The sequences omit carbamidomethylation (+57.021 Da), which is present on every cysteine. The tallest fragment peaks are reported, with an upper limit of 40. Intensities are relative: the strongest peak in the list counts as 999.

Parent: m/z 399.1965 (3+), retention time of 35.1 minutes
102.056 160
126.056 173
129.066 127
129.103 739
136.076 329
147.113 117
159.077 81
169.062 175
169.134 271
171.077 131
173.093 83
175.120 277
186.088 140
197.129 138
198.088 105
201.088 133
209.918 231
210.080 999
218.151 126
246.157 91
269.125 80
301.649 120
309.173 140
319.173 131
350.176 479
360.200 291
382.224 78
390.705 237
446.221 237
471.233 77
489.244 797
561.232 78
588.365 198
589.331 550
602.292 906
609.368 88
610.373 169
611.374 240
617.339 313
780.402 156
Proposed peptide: QSAEYKENAR, confident
Calculated mass: 1194.5629 Da
Explained intensity: 34%
Cleavages seen: 6 of 9
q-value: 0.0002
From protein: Probable methylcrotonoyl-CoA carboxylase beta chain, mitochondrial (Mccc2, Q9V9A7)
Species: Drosophila melanogaster
Neutral mass: 1194.568 Da
Order taken from the database: Q1-E4
Explained peaks: 175.120 is y1; 246.157 is y2; 360.200 is y3; 489.244 is y4; 617.339 is y5; 309.173 is y5²⁺; 780.402 is y6; 390.705 is y6²⁺; 471.233 is y4-H2O; 446.221 is y7-H2O²⁺; 198.088 is b2-H2O; 269.125 is b3-H2O; 561.232 is b5-H2O; 102.056 is imm E; 136.076 is imm Y

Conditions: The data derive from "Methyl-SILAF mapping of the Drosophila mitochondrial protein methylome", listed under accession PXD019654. Sample: Drosophila melanogaster. Protease: trypsin. The method of fragmentation was HCD.